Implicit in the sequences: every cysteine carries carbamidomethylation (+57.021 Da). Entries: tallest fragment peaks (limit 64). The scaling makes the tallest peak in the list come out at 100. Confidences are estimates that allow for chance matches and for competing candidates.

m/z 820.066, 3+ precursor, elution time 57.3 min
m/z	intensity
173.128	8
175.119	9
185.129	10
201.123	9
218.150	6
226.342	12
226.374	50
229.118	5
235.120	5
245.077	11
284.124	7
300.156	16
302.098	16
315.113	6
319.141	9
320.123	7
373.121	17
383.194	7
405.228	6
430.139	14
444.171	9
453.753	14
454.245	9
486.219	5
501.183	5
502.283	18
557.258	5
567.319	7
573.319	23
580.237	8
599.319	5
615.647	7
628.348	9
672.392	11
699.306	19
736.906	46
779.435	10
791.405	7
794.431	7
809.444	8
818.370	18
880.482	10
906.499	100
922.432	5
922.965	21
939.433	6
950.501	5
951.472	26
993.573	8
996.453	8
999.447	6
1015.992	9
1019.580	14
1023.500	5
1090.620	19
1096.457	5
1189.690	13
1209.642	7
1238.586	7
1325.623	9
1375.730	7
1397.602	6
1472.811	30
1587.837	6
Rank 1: ALDEGAGPCDPGEVALPHVAPMVR (confidence 99%)
Modifications: only the fixed ones
Share of listed intensity explained: 62%
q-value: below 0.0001
Peak identities:
mz,ion
175.12,y(1)
185.13,b(2)
201.12,int. LD-CO
229.12,int. LD
235.12,int. PH
245.08,int. DE
284.12,int. PGE
300.16,b(3)
302.10,int. DEG
315.11,int. GPC
373.12,int. PCD
383.19,int. PGEV
405.23,y(3)
430.14,int. GPCD
453.75,y(8) 2+
486.22,b(5)
502.28,y(4)
557.26,b(6)
567.32,int. PGEVAL
573.32,y(5)
672.39,y(6)
736.91,y(14) 2+
809.44,y(7)
906.50,y(8)
922.97,y(17) 2+
951.47,y(18) 2+
1019.58,y(9)
1090.62,y(10)
1189.69,y(11)
1472.81,y(14)
1587.84,y(15)

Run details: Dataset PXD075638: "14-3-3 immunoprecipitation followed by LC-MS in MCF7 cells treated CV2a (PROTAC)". The sample analysed here came from Homo sapiens. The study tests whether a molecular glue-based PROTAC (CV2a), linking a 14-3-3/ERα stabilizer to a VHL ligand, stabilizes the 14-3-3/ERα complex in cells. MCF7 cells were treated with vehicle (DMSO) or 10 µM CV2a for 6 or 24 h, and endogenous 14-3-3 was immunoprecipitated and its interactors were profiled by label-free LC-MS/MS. The enzyme used for digestion was trypsin. The measurements used Orbitrap Exploris 480 as the mass spectrometer and HCD for fragmentation.